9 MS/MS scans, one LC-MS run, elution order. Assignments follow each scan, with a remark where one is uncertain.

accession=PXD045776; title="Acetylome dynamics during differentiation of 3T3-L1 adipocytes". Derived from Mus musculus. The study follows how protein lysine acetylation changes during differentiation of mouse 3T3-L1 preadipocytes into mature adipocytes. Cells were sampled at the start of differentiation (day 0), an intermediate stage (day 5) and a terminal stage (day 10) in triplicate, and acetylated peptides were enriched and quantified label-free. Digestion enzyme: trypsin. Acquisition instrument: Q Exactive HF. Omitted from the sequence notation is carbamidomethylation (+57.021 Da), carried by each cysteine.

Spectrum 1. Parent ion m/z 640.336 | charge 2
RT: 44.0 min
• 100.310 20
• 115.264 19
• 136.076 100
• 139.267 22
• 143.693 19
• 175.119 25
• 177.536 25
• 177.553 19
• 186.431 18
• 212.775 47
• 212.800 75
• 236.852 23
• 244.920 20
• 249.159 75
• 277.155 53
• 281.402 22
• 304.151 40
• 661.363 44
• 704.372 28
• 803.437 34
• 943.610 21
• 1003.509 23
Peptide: YLAEVATGEK(carb)R (30%); something else (70%)
Marked peaks: 175.119: y1 +R, 704.372: y6, 803.437: y7 +V, 1003.509: y9 +AE, 277.155: b2 +YL, 249.159: a2, 136.076: imm Y

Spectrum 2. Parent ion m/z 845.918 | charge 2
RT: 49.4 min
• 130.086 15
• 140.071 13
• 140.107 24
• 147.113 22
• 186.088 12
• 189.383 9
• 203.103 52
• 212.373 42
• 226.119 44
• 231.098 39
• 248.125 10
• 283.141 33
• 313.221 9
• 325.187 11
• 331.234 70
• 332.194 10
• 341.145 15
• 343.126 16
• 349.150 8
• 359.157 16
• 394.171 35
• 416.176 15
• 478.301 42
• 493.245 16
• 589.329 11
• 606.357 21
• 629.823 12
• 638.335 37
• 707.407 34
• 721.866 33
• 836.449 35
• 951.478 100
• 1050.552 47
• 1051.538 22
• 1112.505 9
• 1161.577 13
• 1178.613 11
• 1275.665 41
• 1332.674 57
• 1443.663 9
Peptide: TEQGPQVDETQFK(prop)K (90%)
Elemental formula: C73H115N19O27; Theoretical neutral mass: 1689.8210 Da; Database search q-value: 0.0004; Order not fixed by the main ion series: T1-E2
Marked peaks: 147.113: y1 +K, 331.234: y2 +K(prop), 478.301: y3 +F, 606.357: y4 +Q, 707.407: y5 +T, 836.449: y6 +E, 951.478: y7 +D, 1050.552: y8 +V, 1178.613: y9 +Q, 1275.665: y10 +P, 638.335: y10^2+, 1332.674: y11 +G, 231.098: b2 +TE, 359.157: b3 +Q, 416.176: b4 +G, 130.086: y1-NH3, 313.221: y2-H2O, 589.329: y4-NH3, 1161.577: y9-NH3, 629.823: y10-NH3^2+, 721.866: y12-H2O^2+, 341.145: b3-H2O, 203.103: a2, 186.088: internal QG, 226.119: internal PQ, 283.141: internal QGP, 325.187: internal PQV

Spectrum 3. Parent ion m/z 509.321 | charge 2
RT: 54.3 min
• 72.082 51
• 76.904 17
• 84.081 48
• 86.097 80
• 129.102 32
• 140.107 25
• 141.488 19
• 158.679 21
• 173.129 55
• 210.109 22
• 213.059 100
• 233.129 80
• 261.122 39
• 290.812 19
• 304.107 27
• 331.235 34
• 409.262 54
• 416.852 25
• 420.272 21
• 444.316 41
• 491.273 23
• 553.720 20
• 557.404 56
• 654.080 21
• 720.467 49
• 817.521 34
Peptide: VTPYILK(prop)K (85%); VTPYILKK(prop) (5%)
Positional isomers that this scan does not fully resolve.
Elemental formula: C50H84N10O12; Theoretical neutral mass: 1016.6270 Da; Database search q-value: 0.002; Order not fixed by the main ion series: V1-T2, K7-K8
Marked peaks (first sequence): 331.235: y2 +K(prop)K, 444.316: y3 +L, 557.404: y4 +I, 720.467: y5 +Y, 817.521: y6 +P, 409.262: y6^2+, 129.102: y1-H2O, 173.129: a2, 233.129: internal PY-CO, 261.122: internal PY, 72.082: imm V, 84.081: imm K-NH3, 86.097: imm L/I

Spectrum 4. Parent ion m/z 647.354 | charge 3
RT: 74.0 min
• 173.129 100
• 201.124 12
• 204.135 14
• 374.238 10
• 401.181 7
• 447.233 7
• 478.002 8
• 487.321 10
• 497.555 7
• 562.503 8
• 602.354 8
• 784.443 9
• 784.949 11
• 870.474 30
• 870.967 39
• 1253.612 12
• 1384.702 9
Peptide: TVGDVNTDRPGLLDLK(ac)GK (90%)
Elemental formula: C83H142N24O29; Theoretical neutral mass: 1939.0375 Da; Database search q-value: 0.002; Order not fixed by the main ion series: T1-V2, G3-D4, V5-L13, G17-K18
Marked peaks: 204.135: y2 +GK, 374.238: y3 +K(ac), 487.321: y4 +L, 602.354: y5 +D, 784.443: y14^2+, 870.474: y16^2+ +GD, 201.124: b2 +TV, 173.129: a2, 784.949: y14^2+ isotope

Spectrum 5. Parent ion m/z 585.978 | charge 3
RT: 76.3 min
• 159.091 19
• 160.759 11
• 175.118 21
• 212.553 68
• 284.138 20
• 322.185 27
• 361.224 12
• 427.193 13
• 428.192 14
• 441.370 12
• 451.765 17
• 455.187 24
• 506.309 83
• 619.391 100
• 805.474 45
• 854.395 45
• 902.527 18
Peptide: TTDHISAAGPWLK(prop)FR (90%)
Elemental formula: C81H122N22O22; Theoretical neutral mass: 1754.9104 Da; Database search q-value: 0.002; Order not fixed by the main ion series: T1-H4, I5-G9
Marked peaks: 175.118: y1 +R, 322.185: y2 +F, 506.309: y3 +K(prop), 619.391: y4 +L, 805.474: y5 +W, 902.527: y6 +P, 451.765: y6^2+, 455.187: b4, 854.395: b9, 427.193: a4, 284.138: internal PW, 159.091: imm W

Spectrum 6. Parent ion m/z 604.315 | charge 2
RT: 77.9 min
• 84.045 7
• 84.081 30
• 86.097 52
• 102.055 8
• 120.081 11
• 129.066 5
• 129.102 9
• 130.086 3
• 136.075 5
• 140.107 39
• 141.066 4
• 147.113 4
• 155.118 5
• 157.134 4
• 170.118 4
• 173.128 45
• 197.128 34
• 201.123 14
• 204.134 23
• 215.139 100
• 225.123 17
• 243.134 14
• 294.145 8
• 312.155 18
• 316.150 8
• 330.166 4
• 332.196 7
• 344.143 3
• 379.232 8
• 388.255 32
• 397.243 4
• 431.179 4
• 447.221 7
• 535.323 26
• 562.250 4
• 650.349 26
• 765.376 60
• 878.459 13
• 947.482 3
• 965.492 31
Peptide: ELSLDDFK(prop)GK (90%)
Elemental formula: C54H86N12O19; Theoretical neutral mass: 1206.6132 Da; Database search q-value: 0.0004; Order not fixed by the main ion series: E1-L2
Marked peaks: 147.113: y1 +K, 204.134: y2 +G, 388.255: y3 +K(prop), 535.323: y4 +F, 650.349: y5 +D, 765.376: y6 +D, 878.459: y7 +L, 965.492: y8 +S, 243.134: b2 +EL, 330.166: b3 +S, 129.102: y1-H2O, 130.086: y1-NH3, 947.482: y8-H2O, 225.123: b2-H2O, 312.155: b3-H2O, 102.055: a1, 215.139: a2, 173.128: internal LS-CO, 201.123: internal LS, 316.150: internal SLD, 332.196: internal FK(prop), 344.143: internal LDD, 431.179: internal SLDD, 447.221: internal DFK(prop), 562.250: internal DDFK(prop), 84.045: imm E-H2O, 84.081: imm K-NH3, 86.097: imm L/I, 120.081: imm F

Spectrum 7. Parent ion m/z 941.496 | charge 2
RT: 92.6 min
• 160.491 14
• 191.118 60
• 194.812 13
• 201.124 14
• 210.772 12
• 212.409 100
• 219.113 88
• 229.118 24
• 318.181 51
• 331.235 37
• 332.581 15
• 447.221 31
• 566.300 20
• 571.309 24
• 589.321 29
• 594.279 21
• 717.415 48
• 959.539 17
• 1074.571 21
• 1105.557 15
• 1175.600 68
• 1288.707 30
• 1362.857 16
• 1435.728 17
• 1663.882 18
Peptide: AFVEFLTDEIKEEK(prop)K (90%)
Elemental formula: C87H136N18O28; Theoretical neutral mass: 1880.9771 Da; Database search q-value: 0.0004; Order not fixed by the main ion series: A1-F2, L6-T7, E9-I10, K14-K15
Marked peaks: 331.235: y2 +K(prop)K, 589.321: y4 +EE, 717.415: y5 +K, 959.539: y7 +EI, 1074.571: y8 +D, 1288.707: y10 +LT, 1663.882: y13 +VEF, 219.113: b2 +AF, 318.181: b3 +V, 447.221: b4 +E, 571.309: y4-H2O, 191.118: a2, 201.124: internal VE-CO, 229.118: internal VE

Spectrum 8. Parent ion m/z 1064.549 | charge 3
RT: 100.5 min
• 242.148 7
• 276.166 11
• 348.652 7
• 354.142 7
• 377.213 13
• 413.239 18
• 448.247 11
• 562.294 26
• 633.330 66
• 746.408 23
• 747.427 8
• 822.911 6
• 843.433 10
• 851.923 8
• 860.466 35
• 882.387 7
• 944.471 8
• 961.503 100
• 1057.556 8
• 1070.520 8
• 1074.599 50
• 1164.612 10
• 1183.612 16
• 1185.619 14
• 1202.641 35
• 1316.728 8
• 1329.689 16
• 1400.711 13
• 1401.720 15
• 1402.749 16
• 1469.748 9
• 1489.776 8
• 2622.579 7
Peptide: LDK(prop)FAAEHTIFASNTSSLQITNIANATTR (90%)
Elemental formula: C139H223N39O47; Theoretical neutral mass: 3190.6259 Da; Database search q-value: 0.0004; Order not fixed by the main ion series: L1-K3, F4-F11, S13-T15, S17-L18, T28-R29
Marked peaks: 276.166: y2 +TR, 377.213: y3 +T, 448.247: y4 +A, 562.294: y5 +N, 633.330: y6 +A, 746.408: y7 +I, 860.466: y8 +N, 961.503: y9 +T, 1074.599: y10 +I, 1202.641: y11 +Q, 1402.749: y13 +SL, 1489.776: y14 +S, 413.239: b3 +LDK(prop), 1329.689: b11, 1400.711: b12 +A, 851.923: b15^2+ +SNT, 843.433: y8-NH3, 944.471: y9-NH3, 1057.556: y10-NH3, 1185.619: y11-NH3, 1164.612: b10-H2O, 1469.748: b13-H2O, 242.148: internal LQ, 1401.720: b12 isotope

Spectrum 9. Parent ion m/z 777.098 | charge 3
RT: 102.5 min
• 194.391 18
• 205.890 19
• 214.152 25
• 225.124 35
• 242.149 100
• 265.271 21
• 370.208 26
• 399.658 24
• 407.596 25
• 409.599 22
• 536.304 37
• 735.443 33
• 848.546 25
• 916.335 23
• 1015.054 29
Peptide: LQQLEDK(ac)LNNELLAKFLEK via the M+1 peak (50%); LQQLEDKLNNELLAK(ac)FLEK via the M+1 peak (5%); something else (45%)
Positional isomers that this scan does not fully resolve.
Marked peaks (first sequence): 536.304: y4, 735.443: y6 +AK, 242.149: b2 +LQ, 370.208: b3 +Q, 225.124: b2-NH3, 214.152: a2